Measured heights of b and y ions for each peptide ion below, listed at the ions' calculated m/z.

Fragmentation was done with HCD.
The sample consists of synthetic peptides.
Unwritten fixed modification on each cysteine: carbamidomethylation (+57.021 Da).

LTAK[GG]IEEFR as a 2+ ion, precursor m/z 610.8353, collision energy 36
175.119 18 y1
215.139 9 b2
322.187 37 y2
451.230 20 y3
468.251 12 y6^2
503.769 6 y7^2
528.314 5 b4
580.273 58 y4
693.357 100 y5
935.495 43 y6
1006.532 64 y7
1107.579 19 y8

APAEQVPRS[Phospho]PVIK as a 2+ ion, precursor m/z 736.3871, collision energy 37
147.113 78 y1
169.097 100 b2
240.134 52 b3
260.197 72 y2
369.177 40 b4
456.318 40 y4
497.235 34 b5
508.732 6 b9^2
596.304 26 b6
700.869 14 y12^2
849.458 8 b8
876.470 43 y7
975.539 13 y8
1212.577 15 b11
1303.677 9 y11

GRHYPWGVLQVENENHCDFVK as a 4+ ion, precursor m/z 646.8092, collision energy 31
147.113 19 y1
197.128 3 y3^2
214.130 3 b2
246.181 5 y2
257.630 5 b4^2
306.156 10 b5^2
351.189 12 b3
393.250 6 y3
399.196 9 b6^2
403.187 2 y6^2
427.706 42 b7^2
460.208 1 y7^2
477.241 25 b8^2
508.277 3 y4
514.252 35 b4
533.783 7 b9^2
581.751 4 y9^2
597.812 10 b10^2
611.305 4 b5
647.346 100 b11^2
668.307 7 y5
690.995 2 y17^3
695.806 13 y11^2
759.836 11 y12^2
805.366 8 y6
813.375 7 b20^3
816.378 13 y13^2
833.410 4 b14^2
854.406 20 b7
865.912 2 y14^2
894.423 9 y15^2
919.409 8 y7
953.474 12 b8
987.462 2 y16^2
1048.452 4 y8
1066.558 3 b9
1096.490 2 b18^2
1162.495 7 y9
1194.617 2 b10
1291.537 8 y10
1390.606 5 y11

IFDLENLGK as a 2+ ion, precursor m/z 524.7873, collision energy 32
147.113 5 y1
204.134 10 y2
261.160 19 b2
317.218 11 y3
376.187 12 b3
431.261 16 y4
468.245 2 y8^2
560.304 17 y5
673.388 28 y6
732.356 3 b6
788.415 100 y7
935.483 56 y8

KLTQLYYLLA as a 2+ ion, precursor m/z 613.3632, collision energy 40
203.139 100 y2
242.186 10 b2
292.692 3 b5^2
343.234 4 b3
374.224 4 b6^2
471.293 18 b4
584.377 58 b5
747.440 85 b6
883.492 9 y7
910.503 71 b7
1023.587 25 b8

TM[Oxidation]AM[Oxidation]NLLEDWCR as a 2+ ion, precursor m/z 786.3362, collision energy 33
175.119 24 y1
249.090 75 b2
320.127 44 b3
335.150 23 y2
467.163 15 b4
521.229 75 y3
581.206 5 b5
636.256 45 y4
694.290 10 b6
765.298 66 y5
878.383 100 y6
991.467 31 y7
1105.510 48 y8
1252.545 13 y9
1323.582 24 y10

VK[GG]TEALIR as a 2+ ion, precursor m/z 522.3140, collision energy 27
175.119 8 y1
288.203 4 y2
342.214 17 b2
401.287 4 y3
443.261 5 b3
472.324 7 y4
472.780 35 y7^2
572.304 1 b4
601.367 14 y5
643.341 1 b5
702.414 100 y6
756.425 3 b6
869.509 3 b7
944.552 7 y7

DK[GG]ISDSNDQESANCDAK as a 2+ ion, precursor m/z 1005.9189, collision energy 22
218.150 34 y2
333.177 9 y3
358.172 33 b2
471.256 100 b3
493.208 21 y4
558.288 29 b4
607.250 34 y5
673.315 39 b5
678.288 27 y6
760.347 14 b6
765.320 56 y7
827.336 9 y15^2
874.390 10 b7
894.362 24 y8
932.866 13 b16^2
948.405 39 y16^2
989.417 39 b8
1022.421 38 y9
1117.476 18 b9
1137.448 24 y10
1246.518 35 b10
1251.491 12 y11
1333.550 19 b11
1338.523 47 y12
1404.587 15 b12
1453.550 24 y13
1540.582 84 y14
1653.666 30 y15

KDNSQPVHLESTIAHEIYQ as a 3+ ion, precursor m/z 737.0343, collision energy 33
147.076 100 y1
244.129 14 b2
287.135 2 b5^2
310.140 90 y2
335.661 3 b6^2
358.172 3 b3
423.224 6 y3
453.725 62 b8^2
510.267 17 b9^2
573.263 24 b5
574.788 16 b10^2
618.304 7 b11^2
668.828 14 b12^2
689.325 10 y5
720.859 5 y12^2
725.370 17 b13^2
760.362 5 y6
760.889 58 b14^2
769.384 44 b7
770.394 14 y13^2
818.920 2 y14^2
829.418 15 b15^2
893.940 26 b16^2
906.443 10 b8
950.482 8 b17^2
974.494 2 y8
1019.527 3 b9
1041.000 2 y18^2
1061.526 3 y9
1190.569 6 y10
1303.653 3 y11

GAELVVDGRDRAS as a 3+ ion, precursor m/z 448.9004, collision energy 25
106.050 13 y1
129.066 25 b2
177.087 4 y2
258.108 15 b3
331.172 23 y6^2
371.193 5 b4
388.686 19 y7^2
438.220 52 y8^2
449.243 66 b9^2
487.754 90 y9^2
544.296 100 y10^2
584.807 3 b11^2
608.818 96 y11^2

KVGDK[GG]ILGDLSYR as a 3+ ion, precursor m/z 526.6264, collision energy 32
175.119 5 y1
228.171 2 b2
321.682 2 b5^2
338.182 3 y2
378.224 4 b6^2
400.219 4 b4
425.214 19 y3
434.766 2 b7^2
538.298 29 y4
589.830 1 y9^2
642.357 13 b5
653.325 18 y5
710.347 100 y6
755.441 27 b6
823.431 44 y7
868.525 3 b7
936.515 5 y8
1040.573 2 b9

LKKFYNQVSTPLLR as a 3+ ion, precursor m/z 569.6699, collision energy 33
175.119 13 y1
242.186 7 b2
249.674 18 y4^2
288.203 4 y2
300.197 2 y5^2
370.281 2 b3
397.732 5 b6^2
401.287 6 y3
461.761 10 b7^2
498.340 56 y4
511.295 3 b8^2
517.350 2 b4
554.811 1 b9^2
599.388 19 y5
680.413 4 b5
686.420 100 y6
733.412 6 y12^2
785.488 19 y7
794.456 3 b6
797.459 4 y13^2
913.547 3 y8
922.515 5 b7
1027.589 1 y9
1190.653 1 y10
1337.721 1 y11

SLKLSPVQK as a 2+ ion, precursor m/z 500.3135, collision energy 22
147.113 13 y1
201.123 12 b2
275.171 7 y2
313.697 3 b6^2
329.218 10 b3
400.255 100 y7^2
427.261 3 b8^2
442.302 23 b4
456.797 7 y8^2
471.293 17 y4
529.334 11 b5
558.325 39 y5
626.387 1 b6
671.409 62 y6
725.456 11 b7
799.504 27 y7
853.514 12 b8